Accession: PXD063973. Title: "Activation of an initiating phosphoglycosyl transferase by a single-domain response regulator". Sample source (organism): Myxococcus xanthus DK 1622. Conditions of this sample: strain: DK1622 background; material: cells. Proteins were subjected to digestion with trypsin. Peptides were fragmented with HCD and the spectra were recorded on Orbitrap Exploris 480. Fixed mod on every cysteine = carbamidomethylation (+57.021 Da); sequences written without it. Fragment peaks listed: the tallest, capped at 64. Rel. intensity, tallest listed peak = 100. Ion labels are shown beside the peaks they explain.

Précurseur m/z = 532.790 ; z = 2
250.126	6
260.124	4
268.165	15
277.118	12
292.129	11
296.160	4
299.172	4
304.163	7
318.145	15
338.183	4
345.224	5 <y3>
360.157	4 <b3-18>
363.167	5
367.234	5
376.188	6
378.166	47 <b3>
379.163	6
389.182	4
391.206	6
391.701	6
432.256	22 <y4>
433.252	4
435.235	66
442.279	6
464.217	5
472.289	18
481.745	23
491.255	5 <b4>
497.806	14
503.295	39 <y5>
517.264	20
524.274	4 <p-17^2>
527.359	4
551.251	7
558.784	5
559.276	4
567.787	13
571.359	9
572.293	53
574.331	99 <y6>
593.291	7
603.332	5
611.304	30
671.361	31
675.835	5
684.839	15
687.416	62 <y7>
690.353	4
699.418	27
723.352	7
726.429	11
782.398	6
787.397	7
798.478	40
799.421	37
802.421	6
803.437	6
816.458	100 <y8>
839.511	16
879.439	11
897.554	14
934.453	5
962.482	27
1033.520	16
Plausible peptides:
1. TFEIAASLGR: almost certain
Mods: none
Elemental formula: C47H77N13O15
Calculated monoisotopic mass: 1063.5662 Da
Intensity explained: 36%
Cleavages seen: 6 of 9
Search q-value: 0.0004
From protein: TPR domain protein (MXAN_5924, Q1CZW2)
Position in protein: 95-104
Organism: Myxococcus xanthus
Residues whose order the peaks leave open: T1-F2, L8-R10
Further peaks fit a co-eluting peptide: DLFSTAYQVHPYR/3 at m/z 532.93, with y2 at 338.183 | b3 at 376.188 | y3 at 435.235 | y4 at 572.293 | y5 at 671.361 | y6 at 799.421 | y7 at 962.482 | y8 at 1033.520